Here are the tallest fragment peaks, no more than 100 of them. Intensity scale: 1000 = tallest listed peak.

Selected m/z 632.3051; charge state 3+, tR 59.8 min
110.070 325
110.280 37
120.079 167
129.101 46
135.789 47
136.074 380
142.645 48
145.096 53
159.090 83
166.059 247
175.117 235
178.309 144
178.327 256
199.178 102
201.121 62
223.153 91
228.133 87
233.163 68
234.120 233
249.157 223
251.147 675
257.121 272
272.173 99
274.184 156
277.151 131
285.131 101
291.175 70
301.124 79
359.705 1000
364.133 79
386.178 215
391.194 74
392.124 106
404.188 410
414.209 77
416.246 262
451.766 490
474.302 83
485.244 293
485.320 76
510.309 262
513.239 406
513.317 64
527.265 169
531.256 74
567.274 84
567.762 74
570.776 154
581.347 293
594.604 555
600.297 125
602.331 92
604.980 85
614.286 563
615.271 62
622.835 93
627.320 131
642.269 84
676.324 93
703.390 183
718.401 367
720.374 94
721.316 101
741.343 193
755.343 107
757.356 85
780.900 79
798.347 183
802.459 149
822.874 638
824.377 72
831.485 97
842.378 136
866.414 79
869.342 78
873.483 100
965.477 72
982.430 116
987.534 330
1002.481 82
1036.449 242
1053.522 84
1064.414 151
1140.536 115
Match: IHYC[Nethylmaleimide]ISC[Trioxidation]AIHAHVVR
Certainty: fairly high, 90%
Alternative assignments: none
Modifications: N-ethylmaleimide on C4 and trioxidation on C7 | Calculated mass: 1893.8978 Da | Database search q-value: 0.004
Peak annotations:
- y1, 175.117
- y2, 274.184
- y4, 510.309
- y5, 581.347
- y5++, 291.175
- y6, 718.401
- y6++, 359.705
- y7, 831.485
- y7++, 416.246
- y8++, 451.766
- y9, 1053.522
- y9++, 527.265
- y10, 1140.536
- y10++, 570.776
- y11++, 627.320
- y12++, 741.343
- y13++, 822.874
- y14+++, 594.604
- b2, 251.147
- b3, 414.209
- b4, 642.269
- b5, 755.343
- b6, 842.378
- b8, 1064.414
- b6-H2O, 824.377
- a2, 223.153
- int IS, 201.121
- int HY, 301.124
- int YC[Nethylmaleimide], 392.124
- immonium H, 110.070
- immonium Y, 136.074

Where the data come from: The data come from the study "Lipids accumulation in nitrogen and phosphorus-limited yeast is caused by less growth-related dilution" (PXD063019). The study's record names Yarrowia lipolytica and Rhodotorula toruloides. Sample details: strain: IFO0880; material: cells; method: label-free data-dependent acquisition, Orbitrap Fusion Lumos. The peptides result from digestion with trypsin. Note that fragmentation was by HCD.